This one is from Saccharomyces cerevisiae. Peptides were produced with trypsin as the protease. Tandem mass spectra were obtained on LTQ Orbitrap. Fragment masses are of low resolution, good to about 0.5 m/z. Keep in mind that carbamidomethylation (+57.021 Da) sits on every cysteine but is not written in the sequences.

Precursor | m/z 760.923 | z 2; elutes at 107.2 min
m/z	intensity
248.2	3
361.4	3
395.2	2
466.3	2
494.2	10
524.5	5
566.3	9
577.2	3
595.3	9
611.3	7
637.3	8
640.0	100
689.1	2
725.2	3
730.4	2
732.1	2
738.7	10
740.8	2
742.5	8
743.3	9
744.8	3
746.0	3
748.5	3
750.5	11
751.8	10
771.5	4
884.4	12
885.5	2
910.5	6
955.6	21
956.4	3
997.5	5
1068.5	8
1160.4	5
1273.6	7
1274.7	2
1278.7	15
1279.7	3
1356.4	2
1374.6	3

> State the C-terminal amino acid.
Lysine, K.

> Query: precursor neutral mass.
1519.831 Da, i.e. (m/z − 1.00728) × 2.

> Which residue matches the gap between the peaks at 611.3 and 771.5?
Taking the difference yields 160.2, in agreement with cysteine (C) with carbamidomethylation, residue mass 160.0.

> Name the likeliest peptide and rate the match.
IEPLIAICSYITK, probability 99%

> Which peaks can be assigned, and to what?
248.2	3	y2
361.4	3	y3
395.2	2	unassigned
466.3	2	unassigned
494.2	10	unassigned
524.5	5	y4
566.3	9	b5
577.2	3	unassigned
595.3	9	unassigned
611.3	7	y5
637.3	8	b6
640.0	100	y11++
689.1	2	unassigned
725.2	3	unassigned
730.4	2	unassigned
732.1	2	unassigned
738.7	10	unassigned
740.8	2	unassigned
742.5	8	unassigned
743.3	9	unassigned
744.8	3	unassigned
746.0	3	unassigned
748.5	3	unassigned
750.5	11	b7
751.8	10	parent-H2O++
771.5	4	y6
884.4	12	y7
885.5	2	y7 M+1
910.5	6	b8
955.6	21	y8
956.4	3	y8 M+1
997.5	5	b9
1068.5	8	y9
1160.4	5	unassigned
1273.6	7	b11
1274.7	2	b11 M+1
1278.7	15	y11
1279.7	3	y11 M+1
1356.4	2	unassigned
1374.6	3	b12

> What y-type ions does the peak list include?
y2, y3, y4, y5, y6, y7, y8, y9 and y11.

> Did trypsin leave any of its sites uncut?
Zero.